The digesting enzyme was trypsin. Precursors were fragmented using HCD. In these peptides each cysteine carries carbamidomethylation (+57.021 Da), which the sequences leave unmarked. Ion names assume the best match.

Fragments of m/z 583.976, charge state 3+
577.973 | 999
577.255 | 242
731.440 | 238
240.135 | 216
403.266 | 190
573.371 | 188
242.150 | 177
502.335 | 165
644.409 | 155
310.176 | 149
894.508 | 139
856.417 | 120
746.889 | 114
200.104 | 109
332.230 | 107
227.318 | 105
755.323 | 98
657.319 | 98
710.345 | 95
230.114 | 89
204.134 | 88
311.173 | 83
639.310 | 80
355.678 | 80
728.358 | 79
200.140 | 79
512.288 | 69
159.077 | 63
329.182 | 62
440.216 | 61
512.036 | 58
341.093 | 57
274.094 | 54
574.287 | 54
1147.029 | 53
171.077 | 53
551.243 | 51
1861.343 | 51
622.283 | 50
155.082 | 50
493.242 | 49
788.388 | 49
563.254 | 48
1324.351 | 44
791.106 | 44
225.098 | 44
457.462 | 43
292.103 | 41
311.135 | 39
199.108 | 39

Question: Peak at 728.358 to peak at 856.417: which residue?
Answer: It works out to 128.059, which fits glutamine (Q) (residue mass 128.059).

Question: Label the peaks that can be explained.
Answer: 204.13 (y2 +GK), 332.23 (y3 +K), 403.27 (y4 +A), 502.34 (y5 +V), 573.37 (y6 +A), 644.41 (y7 +A), 731.44 (y8 +S), 894.51 (y9 +Y), 746.89 (y15(2+)), 329.18 (b3 +EKA), 657.32 (b6 +EAQ), 728.36 (b7 +A), 856.42 (b8 +Q), 240.14 (b2-18), 311.17 (b3-18), 440.22 (b4-18), 639.31 (b6-18), 710.35 (b7-18), 355.68 (b7-18(2+)), 577.97 (parent-18(3+)), 159.08 (SA internal), 200.10 (AQ internal), 200.14 (KA internal), 230.11 (SAA internal), 242.15 (AAV internal)

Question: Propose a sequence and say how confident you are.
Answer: EKAEAQAQYSAAVAKGK
Chance of being right: 99%
Other candidates: none